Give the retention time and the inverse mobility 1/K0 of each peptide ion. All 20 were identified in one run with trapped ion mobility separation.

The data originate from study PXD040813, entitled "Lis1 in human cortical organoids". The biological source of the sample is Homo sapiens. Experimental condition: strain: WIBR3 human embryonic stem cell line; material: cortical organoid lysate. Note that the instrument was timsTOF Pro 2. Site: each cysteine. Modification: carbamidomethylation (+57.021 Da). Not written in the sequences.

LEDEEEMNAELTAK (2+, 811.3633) RT 38.0 min; 1/K0 = 0.997
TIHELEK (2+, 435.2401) RT 5.6 min; 1/K0 = 0.773
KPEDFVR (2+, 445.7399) RT 10.1 min; 1/K0 = 0.759
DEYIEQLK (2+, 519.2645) RT 34.2 min; 1/K0 = 0.832
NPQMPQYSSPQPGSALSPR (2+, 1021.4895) RT 42.9 min; 1/K0 = 1.119
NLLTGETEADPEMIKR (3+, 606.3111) RT 43.6 min; 1/K0 = 0.849
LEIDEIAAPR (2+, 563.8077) RT 46.9 min; 1/K0 = 0.862
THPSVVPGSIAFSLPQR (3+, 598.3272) RT 55.6 min; 1/K0 = 0.791
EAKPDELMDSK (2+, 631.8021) RT 15.9 min; 1/K0 = 0.899
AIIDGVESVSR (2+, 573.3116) RT 38.2 min; 1/K0 = 0.850
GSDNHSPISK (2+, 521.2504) RT 3.5 min; 1/K0 = 0.834
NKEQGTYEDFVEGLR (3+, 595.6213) RT 48.4 min; 1/K0 = 0.835
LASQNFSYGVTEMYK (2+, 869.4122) RT 51.5 min; 1/K0 = 1.028
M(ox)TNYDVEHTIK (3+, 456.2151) RT 19.4 min; 1/K0 = 0.740
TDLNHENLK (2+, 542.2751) RT 8.8 min; 1/K0 = 0.882
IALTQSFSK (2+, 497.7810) RT 33.0 min; 1/K0 = 0.802
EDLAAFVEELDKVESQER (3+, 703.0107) RT 77.8 min; 1/K0 = 0.858
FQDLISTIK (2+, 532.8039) RT 50.4 min; 1/K0 = 0.839
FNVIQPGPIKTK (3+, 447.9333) RT 36.5 min; 1/K0 = 0.697
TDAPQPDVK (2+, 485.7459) RT 11.1 min; 1/K0 = 0.796